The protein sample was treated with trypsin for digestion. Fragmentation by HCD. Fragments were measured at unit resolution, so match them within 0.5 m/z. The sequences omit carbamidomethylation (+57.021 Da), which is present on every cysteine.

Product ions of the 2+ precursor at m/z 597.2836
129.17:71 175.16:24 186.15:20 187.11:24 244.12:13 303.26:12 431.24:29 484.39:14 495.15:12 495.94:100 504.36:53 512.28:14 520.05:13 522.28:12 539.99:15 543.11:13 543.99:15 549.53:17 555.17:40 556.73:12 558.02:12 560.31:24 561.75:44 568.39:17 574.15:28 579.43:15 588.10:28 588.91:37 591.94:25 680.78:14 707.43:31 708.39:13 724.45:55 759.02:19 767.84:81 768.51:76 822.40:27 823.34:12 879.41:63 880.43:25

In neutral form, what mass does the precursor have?
Applying (m/z − 1.00728) × 2 yields 1192.553 Da.

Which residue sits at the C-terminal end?
That is arginine (R).

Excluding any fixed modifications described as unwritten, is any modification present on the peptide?
No, there is none to report.

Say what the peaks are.
y1 175.16
y2 303.26
y3 431.24
y4 560.31
y5 707.43
y6 822.40
y7 879.41
y8++ 504.36
y9++ 561.75
b2 187.11
parent-H2O++ 588.10
y5 13C 708.39
y6 13C 823.34
y7 13C 880.43

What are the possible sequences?
ADQGDFEKQR
Assignment confidence: confident, 99%

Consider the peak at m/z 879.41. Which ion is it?
The peak at m/z 879.41 is the ion y7, which here means the last 7 residues (GDFEKQR), charge 1+.